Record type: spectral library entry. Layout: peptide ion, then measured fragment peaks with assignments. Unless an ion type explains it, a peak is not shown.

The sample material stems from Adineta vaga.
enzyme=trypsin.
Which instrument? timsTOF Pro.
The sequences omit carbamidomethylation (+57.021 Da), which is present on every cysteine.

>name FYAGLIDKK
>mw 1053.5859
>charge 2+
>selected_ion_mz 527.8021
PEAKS
mz = 744.463; height = 100; ion = y7
mz = 673.427; height = 33; ion = y6
mz = 283.143; height = 20; ion = a2
mz = 907.529; height = 18; ion = y8
mz = 390.236; height = 17; ion = y3
mz = 275.206; height = 15; ion = y2
mz = 616.408; height = 13; ion = y5
mz = 311.140; height = 12; ion = b2
mz = 726.448; height = 11; ion = y7-H2O
mz = 503.320; height = 9; ion = y4
mz = 244.131; height = 7; ion = int DK
mz = 665.365; height = 7; ion = b6
mz = 355.233; height = 5; ion = int AGLI
mz = 373.210; height = 3; ion = y3-NH3
Est. probability: 99%

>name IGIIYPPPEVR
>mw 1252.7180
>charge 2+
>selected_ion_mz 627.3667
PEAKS
mz = 694.389; height = 100; ion = y6
mz = 857.451; height = 33; ion = y7
mz = 970.536; height = 13; ion = y8
mz = 597.335; height = 11; ion = y5
mz = 284.197; height = 10; ion = b3
mz = 447.261; height = 6; ion = int GIIY
mz = 532.348; height = 5; ion = a5
mz = 500.285; height = 3; ion = y4
mz = 397.282; height = 3; ion = b4
mz = 677.365; height = 3; ion = y6-NH3
mz = 369.288; height = 3; ion = a4
mz = 560.339; height = 2; ion = b5
mz = 277.154; height = 2; ion = int IY
mz = 1140.642; height = 2; ion = y10
mz = 580.311; height = 2; ion = y5-NH3
mz = 274.185; height = 1; ion = y2
mz = 657.396; height = 1; ion = b6
Est. probability: 99%

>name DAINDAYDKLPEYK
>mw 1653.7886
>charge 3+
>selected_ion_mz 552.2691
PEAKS
mz = 536.274; height = 100; ion = y4
mz = 678.324; height = 95; ion = y11++
mz = 1468.734; height = 70; ion = y12
mz = 563.795; height = 35; ion = y9++
mz = 1055.538; height = 30; ion = y8
mz = 892.477; height = 29; ion = y7
mz = 1338.617; height = 24; ion = y11-NH3
mz = 343.163; height = 21; ion = int IND
mz = 649.356; height = 12; ion = y5
mz = 621.308; height = 8; ion = y10++
mz = 446.739; height = 7; ion = y7++
Est. probability: 99%